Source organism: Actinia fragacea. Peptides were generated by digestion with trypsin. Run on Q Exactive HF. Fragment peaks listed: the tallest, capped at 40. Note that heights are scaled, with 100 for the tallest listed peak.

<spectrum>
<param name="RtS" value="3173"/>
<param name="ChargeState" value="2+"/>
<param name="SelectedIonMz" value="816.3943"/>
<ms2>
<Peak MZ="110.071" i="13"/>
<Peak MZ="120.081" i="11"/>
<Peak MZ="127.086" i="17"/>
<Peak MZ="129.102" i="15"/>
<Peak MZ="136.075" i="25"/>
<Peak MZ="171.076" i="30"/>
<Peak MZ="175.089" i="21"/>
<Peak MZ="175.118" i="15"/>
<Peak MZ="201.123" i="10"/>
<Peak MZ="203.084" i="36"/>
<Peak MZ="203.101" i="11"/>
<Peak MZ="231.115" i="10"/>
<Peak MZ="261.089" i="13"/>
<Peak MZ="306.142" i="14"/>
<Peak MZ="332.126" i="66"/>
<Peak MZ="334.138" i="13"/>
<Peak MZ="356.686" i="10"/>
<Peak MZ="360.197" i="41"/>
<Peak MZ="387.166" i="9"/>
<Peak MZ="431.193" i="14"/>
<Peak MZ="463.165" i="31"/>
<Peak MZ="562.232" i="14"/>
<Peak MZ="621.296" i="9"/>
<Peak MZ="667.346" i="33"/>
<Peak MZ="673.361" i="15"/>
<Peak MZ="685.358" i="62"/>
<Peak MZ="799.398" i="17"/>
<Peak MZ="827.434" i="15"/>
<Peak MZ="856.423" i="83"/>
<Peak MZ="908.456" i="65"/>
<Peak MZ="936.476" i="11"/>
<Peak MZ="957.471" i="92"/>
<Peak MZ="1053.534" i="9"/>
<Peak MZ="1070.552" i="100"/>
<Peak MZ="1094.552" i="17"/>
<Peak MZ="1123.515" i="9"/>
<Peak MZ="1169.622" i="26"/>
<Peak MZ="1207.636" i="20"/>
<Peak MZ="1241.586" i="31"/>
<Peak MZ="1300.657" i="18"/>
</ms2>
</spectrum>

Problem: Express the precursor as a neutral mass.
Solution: The calculation (m/z − 1.00728) × 2 returns 1630.774 Da.

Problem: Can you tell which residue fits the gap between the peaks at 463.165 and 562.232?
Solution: The gap comes to 99.067. The residue that fits is valine (V), residue mass 99.068.

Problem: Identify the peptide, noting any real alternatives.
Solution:
1) AMEMVLTGNPIDANR (very strong, 99%)

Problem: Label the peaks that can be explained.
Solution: 1070.552 [y10]; 957.471 [y9]; 856.423 [y8]; 332.126 [b3]; 685.358 [y6]; 360.197 [y3]; 203.084 [b2]; 667.346 [y6-H2O]; 463.165 [b4]; 1169.622 [y11]; 175.089 [a2]; 1300.657 [y12]; 799.398 [y7]; 175.118 [y1]; 562.232 [b5]; 261.089 [internal ME]; 231.115 [internal MV]; 1053.534 [y10-NH3]

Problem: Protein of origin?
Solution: Enoyl-CoA hydratase, mitochondrial (LOC116298439, A0A6P8IBE5, Actinia tenebrosa), residues 192 to 206.

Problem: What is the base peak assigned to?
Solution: m/z 1070.552, ion y10, the last 10 residues (LTGNPIDANR), charge 1+.